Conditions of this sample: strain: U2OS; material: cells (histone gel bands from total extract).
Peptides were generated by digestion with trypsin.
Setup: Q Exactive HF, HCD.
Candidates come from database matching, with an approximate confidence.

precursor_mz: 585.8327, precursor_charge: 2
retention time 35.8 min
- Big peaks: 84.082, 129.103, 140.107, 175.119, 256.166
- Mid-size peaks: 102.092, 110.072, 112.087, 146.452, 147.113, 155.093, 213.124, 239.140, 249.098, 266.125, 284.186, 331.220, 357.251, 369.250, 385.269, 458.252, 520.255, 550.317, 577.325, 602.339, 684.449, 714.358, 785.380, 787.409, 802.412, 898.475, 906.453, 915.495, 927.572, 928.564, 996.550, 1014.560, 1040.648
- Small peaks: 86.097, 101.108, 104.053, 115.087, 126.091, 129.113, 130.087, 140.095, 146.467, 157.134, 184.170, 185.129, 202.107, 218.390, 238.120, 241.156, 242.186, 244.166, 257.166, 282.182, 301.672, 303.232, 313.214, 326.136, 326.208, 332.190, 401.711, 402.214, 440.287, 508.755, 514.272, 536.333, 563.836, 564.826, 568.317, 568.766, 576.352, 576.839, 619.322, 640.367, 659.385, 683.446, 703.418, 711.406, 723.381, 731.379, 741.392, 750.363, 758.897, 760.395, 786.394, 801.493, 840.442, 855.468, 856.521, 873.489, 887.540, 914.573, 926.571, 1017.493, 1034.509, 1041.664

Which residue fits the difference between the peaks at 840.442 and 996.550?
Gap of 156.108 observed, consistent with residue mass 156.101 for arginine (R).

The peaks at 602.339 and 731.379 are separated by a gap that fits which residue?
They sit 129.040 apart, and that matches glutamate (E) (residue mass 129.043).

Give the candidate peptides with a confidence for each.
  AK[Propionyl]LAEAAERR (0.90)

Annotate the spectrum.
86.097 immonium L/I | 112.087 immonium R-NH3 | 129.113 immonium R | 175.119 y1 | 239.140 b2-NH3 | 256.166 b2 | 301.672 y5++ | 331.220 y2 | 369.250 b3 | 401.711 y7++ | 440.287 b4 | 458.252 y8++ | 514.272 y4-NH3 | 550.317 y9++ | 577.325 prec-NH3++ | 602.339 y5 | 640.367 b6 | 711.406 b7 | 714.358 y6-NH3 | 731.379 y6 | 785.380 y7-NH3 | 802.412 y7 | 840.442 b8 | 898.475 y8-NH3 | 915.495 y8 | 996.550 b9

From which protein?
Small VCP/p97-interacting protein (SVIP, Q8NHG7), residues 23 to 32.